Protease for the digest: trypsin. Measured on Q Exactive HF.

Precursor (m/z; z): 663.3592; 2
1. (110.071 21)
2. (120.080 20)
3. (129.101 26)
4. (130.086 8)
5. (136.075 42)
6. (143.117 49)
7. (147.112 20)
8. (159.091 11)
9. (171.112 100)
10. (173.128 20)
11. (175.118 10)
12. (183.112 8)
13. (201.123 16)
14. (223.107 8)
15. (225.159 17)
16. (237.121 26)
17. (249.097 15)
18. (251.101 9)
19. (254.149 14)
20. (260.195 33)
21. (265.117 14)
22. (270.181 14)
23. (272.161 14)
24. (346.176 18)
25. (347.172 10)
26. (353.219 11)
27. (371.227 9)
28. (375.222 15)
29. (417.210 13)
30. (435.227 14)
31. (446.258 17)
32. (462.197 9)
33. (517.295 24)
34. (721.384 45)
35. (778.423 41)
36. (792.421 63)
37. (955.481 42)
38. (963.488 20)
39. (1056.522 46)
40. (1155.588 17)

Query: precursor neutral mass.
From (m/z − 1.00728) × 2 we get 1324.704 Da.

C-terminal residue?
The residue is lysine (K).

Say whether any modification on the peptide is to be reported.
No modifications to list.

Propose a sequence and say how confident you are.
VAVTYAGFAADLK
Estimated confidence: secure

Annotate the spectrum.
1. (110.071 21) [n/a]
2. (120.080 20) [immonium F]
3. (129.101 26) [y1-H2O]
4. (130.086 8) [y1-NH3]
5. (136.075 42) [immonium Y]
6. (143.117 49) [a2]
7. (147.112 20) [y1]
8. (159.091 11) [n/a]
9. (171.112 100) [b2]
10. (173.128 20) [VT-CO internal]
11. (175.118 10) [n/a]
12. (183.112 8) [VT-H2O internal]
13. (201.123 16) [VT internal]
14. (223.107 8) [n/a]
15. (225.159 17) [n/a]
16. (237.121 26) [TY-CO internal]
17. (249.097 15) [n/a]
18. (251.101 9) [n/a]
19. (254.149 14) [AVT-H2O internal]
20. (260.195 33) [y2]
21. (265.117 14) [TY internal]
22. (270.181 14) [b3]
23. (272.161 14) [AVT internal]
24. (346.176 18) [n/a]
25. (347.172 10) [AGFA internal]
26. (353.219 11) [b4-H2O]
27. (371.227 9) [b4]
28. (375.222 15) [y3]
29. (417.210 13) [n/a]
30. (435.227 14) [n/a]
31. (446.258 17) [y4]
32. (462.197 9) [n/a]
33. (517.295 24) [y5]
34. (721.384 45) [y7]
35. (778.423 41) [n/a]
36. (792.421 63) [y8]
37. (955.481 42) [y9]
38. (963.488 20) [n/a]
39. (1056.522 46) [y10]
40. (1155.588 17) [y11]

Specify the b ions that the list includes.
b2, b3 and b4.

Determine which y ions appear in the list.
y1, y2, y3, y4, y5, y7, y8, y9, y10 and y11.